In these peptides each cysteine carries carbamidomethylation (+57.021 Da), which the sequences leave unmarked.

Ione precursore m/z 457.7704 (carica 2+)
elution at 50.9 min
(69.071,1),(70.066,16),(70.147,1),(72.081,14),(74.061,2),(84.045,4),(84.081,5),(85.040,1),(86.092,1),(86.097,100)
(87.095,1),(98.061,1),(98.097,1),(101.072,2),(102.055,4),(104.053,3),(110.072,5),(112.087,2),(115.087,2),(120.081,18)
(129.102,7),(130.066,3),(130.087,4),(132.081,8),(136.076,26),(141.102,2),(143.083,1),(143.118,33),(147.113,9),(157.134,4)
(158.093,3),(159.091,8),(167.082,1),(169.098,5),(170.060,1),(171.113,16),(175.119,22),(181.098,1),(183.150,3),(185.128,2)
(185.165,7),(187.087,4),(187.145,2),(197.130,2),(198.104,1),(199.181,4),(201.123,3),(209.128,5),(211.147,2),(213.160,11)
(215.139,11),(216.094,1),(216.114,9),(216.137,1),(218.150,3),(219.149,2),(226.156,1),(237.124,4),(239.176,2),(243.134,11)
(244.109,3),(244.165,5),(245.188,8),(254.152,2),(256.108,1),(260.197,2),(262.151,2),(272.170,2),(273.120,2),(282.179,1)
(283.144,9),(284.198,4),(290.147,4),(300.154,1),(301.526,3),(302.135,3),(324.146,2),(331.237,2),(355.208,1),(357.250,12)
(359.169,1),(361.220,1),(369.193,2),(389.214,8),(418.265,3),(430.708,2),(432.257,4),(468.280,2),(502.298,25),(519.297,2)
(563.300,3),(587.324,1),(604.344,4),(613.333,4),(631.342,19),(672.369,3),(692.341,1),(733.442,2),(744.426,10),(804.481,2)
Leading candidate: GLLELVDR
Estimated probability: 0.99
Could also be: n/a
Elemental formula: C40H71N11O13 | Calculated monoisotopic mass: 913.5233 Da | Precursor error: +3.2 ppm | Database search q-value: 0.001 | Observed mass: 913.526 Da | Residues whose order the peaks leave open: G1-L2
Peak assignments: 72.081 immonium V, 84.045 immonium E-H2O, 86.097 immonium L/I, 102.055 immonium E, 112.087 immonium R-NH3, 143.118 a2, 158.093 y1-NH3, 171.113 b2, 175.119 y1, 185.165 LV-CO internal, 213.160 LV internal, 215.139 LE-CO internal, 243.134 LE internal, 273.120 y2-NH3, 284.198 b3, 290.147 y2, 389.214 y3, 502.298 y4, 613.333 y5-H2O, 631.342 y5, 744.426 y6

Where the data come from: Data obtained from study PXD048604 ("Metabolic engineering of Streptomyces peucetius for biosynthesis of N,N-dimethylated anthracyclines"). In terms of species, the sample is from Streptomyces peucetius subsp. caesius. The digestion used trypsin. Instrument used: Q Exactive HF. Fragmentation used: HCD.